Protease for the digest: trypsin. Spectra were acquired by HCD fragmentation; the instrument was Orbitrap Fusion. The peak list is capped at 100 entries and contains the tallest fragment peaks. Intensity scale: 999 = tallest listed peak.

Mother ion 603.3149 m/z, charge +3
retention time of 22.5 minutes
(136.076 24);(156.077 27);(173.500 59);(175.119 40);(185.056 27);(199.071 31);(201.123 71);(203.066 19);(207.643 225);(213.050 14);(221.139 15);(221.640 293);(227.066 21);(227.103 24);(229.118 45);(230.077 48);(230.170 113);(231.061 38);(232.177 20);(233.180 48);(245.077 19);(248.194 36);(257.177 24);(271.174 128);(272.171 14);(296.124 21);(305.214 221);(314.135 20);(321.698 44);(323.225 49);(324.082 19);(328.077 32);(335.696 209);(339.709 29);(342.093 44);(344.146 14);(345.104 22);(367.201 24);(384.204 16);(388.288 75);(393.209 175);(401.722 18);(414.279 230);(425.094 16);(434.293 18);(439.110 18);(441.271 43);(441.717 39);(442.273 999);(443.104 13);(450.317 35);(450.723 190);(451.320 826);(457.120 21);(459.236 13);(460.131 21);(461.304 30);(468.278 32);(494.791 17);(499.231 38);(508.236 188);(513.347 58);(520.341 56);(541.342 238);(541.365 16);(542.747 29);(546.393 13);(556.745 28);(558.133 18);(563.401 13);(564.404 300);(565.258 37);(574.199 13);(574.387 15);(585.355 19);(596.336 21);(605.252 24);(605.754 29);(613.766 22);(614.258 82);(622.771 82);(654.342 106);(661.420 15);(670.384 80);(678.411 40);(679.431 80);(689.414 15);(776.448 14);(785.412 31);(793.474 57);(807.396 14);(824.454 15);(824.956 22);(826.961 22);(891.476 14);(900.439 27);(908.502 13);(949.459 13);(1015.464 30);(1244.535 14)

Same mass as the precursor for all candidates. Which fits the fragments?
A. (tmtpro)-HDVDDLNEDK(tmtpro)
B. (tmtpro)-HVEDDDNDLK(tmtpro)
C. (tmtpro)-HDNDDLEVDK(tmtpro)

Select B ((tmtpro)-HVEDDDNDLK(tmtpro)). Matched b and y ions: 3 for A, 20 for B and 3 for C.

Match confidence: 0.99
Ions assigned: 442.27 -> b1 | 451.32 -> y1 | 564.40 -> y2 | 221.64 -> b1 2+ | 541.34 -> b2 | 414.28 -> a1 | 305.21 -> intact tag | 335.70 -> b3 2+ | 450.72 -> b5 2+ | 508.24 -> b6 2+ | 393.21 -> b4 2+ | 271.17 -> b2 2+ | 622.77 -> b8 2+ | 614.26 -> b8-NH3 2+ | 679.43 -> y3 | 670.38 -> b3 | 201.12 -> internal VE-CO | 513.35 -> a2 | 793.47 -> y4 | 230.08 -> internal DN | 229.12 -> internal VE | 441.72 -> b5-H2O 2+ | 231.06 -> internal DD | 499.23 -> b6-H2O 2+ | 565.26 -> b7 2+ | 785.41 -> b4 | 1015.46 -> b6 | 556.75 -> b7-NH3 2+ | 900.44 -> b5 | 345.10 -> internal DDN | 613.77 -> b8-H2O 2+ | 227.07 -> internal ED-H2O | 460.13 -> internal DDDN | 203.07 -> internal DD-CO | 245.08 -> internal ED | 434.29 -> y1-NH3 | 384.20 -> b4-H2O 2+ | 661.42 -> y3-H2O | 1244.54 -> b8 | 344.15 -> internal VED | 776.45 -> y4-NH3 | 891.48 -> y5-NH3 | 908.50 -> y5 | 546.39 -> y2-H2O